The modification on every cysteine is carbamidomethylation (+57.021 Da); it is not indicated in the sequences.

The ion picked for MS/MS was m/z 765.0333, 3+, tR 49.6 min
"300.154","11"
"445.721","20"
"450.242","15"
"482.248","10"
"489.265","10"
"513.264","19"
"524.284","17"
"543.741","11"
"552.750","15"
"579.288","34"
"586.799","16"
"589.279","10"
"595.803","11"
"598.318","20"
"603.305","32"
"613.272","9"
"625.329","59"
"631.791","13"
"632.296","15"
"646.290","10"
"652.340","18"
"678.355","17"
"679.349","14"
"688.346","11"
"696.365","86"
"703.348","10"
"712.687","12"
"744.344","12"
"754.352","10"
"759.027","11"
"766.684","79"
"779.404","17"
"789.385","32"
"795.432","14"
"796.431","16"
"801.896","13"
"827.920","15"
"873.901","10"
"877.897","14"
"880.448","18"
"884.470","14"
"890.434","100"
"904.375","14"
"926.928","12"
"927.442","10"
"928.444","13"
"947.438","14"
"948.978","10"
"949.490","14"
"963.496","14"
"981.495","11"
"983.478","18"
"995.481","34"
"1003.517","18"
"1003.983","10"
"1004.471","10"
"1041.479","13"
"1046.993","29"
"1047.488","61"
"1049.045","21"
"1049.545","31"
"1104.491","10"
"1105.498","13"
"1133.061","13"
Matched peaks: 489.265 [y4] | 603.305 [y5] | 789.385 [y6] | 890.434 [y7] | 445.721 [y7++] | 1003.517 [y8] | 1046.993 [y17++] | 1104.491 [b10] | 552.750 [b10++] | 543.741 [b10-H2O++] | 744.344 [b13-NH3++] | 759.027 [parent-H2O+++] | 1047.488 [y17++ M+1] | 1105.498 [b10 M+1]
Candidate peptides:
  SLSNSSHVYEWITWNNDLK [fairly confident]
Modifications: none
Elemental formula: C103H149N27O33
Precursor mass error: -1.3 ppm
Matched intensity: 29%
Bond coverage: 7 of 18
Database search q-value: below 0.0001
Source protein: Small ribosomal subunit protein uS4 (rpsD, A0A1G5J9B9)
Location: 155-173
Observed mass: 2292.078 Da
Residues the ladder does not order: S1-L2, S3-E10, N16-K19
Apparently also in the isolation window: EMLDKDPYFEEKEVVLLGEVATVSYR, 4+, precursor 765.63. Ions: 524.284 [y4] | 625.329 [y5] | 696.365 [y6] | 795.432 [y7] | 981.495 [y9]

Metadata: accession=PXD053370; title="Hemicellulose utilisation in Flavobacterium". Sample origin: Flavobacterium sp. F52. Sample details: strain: DSM2064 (UW101); material: whole cells; medium: minimal A medium with xyloglucan. Proteolysis was carried out with trypsin. Instrument: Orbitrap Fusion.